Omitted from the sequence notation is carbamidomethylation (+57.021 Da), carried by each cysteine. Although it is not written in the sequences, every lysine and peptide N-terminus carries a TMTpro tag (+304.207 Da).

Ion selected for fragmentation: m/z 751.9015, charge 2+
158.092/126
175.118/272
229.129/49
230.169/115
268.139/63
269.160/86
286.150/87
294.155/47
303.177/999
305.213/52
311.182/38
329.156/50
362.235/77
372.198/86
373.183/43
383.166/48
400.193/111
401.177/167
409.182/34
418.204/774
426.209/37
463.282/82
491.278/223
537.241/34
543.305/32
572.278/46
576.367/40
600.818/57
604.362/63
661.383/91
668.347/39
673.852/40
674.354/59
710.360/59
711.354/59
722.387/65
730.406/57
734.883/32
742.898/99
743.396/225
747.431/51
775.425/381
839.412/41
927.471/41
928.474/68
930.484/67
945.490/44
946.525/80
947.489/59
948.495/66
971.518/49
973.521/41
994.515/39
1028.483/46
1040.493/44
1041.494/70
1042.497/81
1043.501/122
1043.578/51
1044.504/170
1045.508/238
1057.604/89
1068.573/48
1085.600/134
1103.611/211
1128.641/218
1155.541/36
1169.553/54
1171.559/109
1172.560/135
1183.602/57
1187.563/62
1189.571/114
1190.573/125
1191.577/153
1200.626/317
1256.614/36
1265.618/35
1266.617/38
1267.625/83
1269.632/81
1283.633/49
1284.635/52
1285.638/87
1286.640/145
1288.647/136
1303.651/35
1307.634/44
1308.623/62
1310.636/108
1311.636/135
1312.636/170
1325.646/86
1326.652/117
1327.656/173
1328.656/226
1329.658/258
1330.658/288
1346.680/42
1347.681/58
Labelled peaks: 175.118 (y(1) +R); 303.177 (y(3) +GA); 418.204 (y(4) +D); 362.235 (b(1) +G); 491.278 (b(2) +E); 604.362 (b(3) +I); 661.383 (b(4) +G); 775.425 (b(5) +N); 1085.600 (b(8) +PGR); 543.305 (b(8) 2+); 1200.626 (b(9) +D); 600.818 (b(9) 2+); 158.092 (y(1)-NH3); 229.129 (y(2)-NH3); 286.150 (y(3)-NH3); 400.193 (y(4)-H2O); 401.177 (y(4)-NH3); 711.354 (y(7)-NH3); 994.515 (y(10)-H2O); 1068.573 (b(8)-NH3); 1183.602 (b(9)-NH3); 463.282 (a(2)); 576.367 (a(3)); 747.431 (a(5)); 1057.604 (a(8)); 742.898 (precursor-H2O 2+); 743.396 (precursor-NH3 2+); 311.182 (internal-PGR); 329.156 (internal-GRD); 426.209 (internal-PGRD); 305.213 (cleaved tag)
Candidates, best first:
1. GEIGNPGRDGAR, probability 0.99
Formula: C55[13C]7H104N20[15N]2O21
Precursor error: -2.5 ppm
Matched intensity: 45%
Bonds covered: 8 of 11
Protein's organism: Homo sapiens
Order not fixed by the main ion series: P6-R8, G10-A11

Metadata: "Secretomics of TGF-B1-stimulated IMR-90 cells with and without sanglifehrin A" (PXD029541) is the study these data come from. The analysed material came from Homo sapiens. The study asks whether the natural product sanglifehrin A, which targets the collagen chaperone cyclophilin B, reduces collagen secretion by activated myofibroblasts. The secreted proteins of TGF-beta1-stimulated IMR-90 lung fibroblasts, with and without sanglifehrin A, were profiled by TMT-labelled quantitative proteomics. Each run holds a fraction of one multiplexed pool. Conditions of this sample: strain: IMR-90; material: lung fibroblast culture supernatant (secretome); method: TMT multiplexed, Orbitrap Fusion Lumos; extract: tryptic peptides. Digestion enzyme: trypsin.